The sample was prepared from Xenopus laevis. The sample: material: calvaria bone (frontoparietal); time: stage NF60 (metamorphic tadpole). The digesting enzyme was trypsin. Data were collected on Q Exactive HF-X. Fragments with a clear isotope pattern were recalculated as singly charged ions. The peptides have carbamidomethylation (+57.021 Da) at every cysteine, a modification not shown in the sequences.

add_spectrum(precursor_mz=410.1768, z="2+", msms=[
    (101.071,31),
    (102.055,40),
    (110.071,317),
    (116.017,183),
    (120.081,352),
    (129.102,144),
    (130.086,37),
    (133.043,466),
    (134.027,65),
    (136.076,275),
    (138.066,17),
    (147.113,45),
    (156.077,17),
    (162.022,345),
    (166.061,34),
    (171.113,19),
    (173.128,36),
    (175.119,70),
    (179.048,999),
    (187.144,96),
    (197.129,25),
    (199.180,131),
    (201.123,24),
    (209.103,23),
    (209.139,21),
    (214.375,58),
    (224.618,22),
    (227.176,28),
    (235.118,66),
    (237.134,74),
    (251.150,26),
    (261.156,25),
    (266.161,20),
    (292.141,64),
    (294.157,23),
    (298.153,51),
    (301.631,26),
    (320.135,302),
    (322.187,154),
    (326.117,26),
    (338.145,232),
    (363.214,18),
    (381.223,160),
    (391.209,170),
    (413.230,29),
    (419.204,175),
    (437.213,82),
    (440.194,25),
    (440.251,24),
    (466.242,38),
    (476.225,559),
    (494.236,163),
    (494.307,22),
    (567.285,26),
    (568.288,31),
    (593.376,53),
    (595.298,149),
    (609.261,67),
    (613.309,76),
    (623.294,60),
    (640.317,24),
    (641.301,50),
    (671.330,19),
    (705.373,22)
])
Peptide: EAHVGFC (prob. 0.90)
Modified residues: only the fixed ones; Share of listed intensity explained: 58%; Bond coverage: 4 of 6; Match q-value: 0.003; Specificity: one end was not made by the enzyme; Order taken from the database: E1-H3
Peak identities: y1 = 179.048; b5-H2O = 476.225; immonium C(cam) = 133.043; immonium F = 120.081; immonium H = 110.071; b3-H2O = 320.135; b3 = 338.145; b4-H2O = 419.204; b5 = 494.236; b4 = 437.213; a6 = 613.309; int(HV) = 237.134; b6-H2O = 623.294; b6 = 641.301; a1 = 102.055; a5 = 466.242; y2 = 326.117; int(AH) = 209.103; int(HVG) = 294.157; int(HV-CO) = 209.139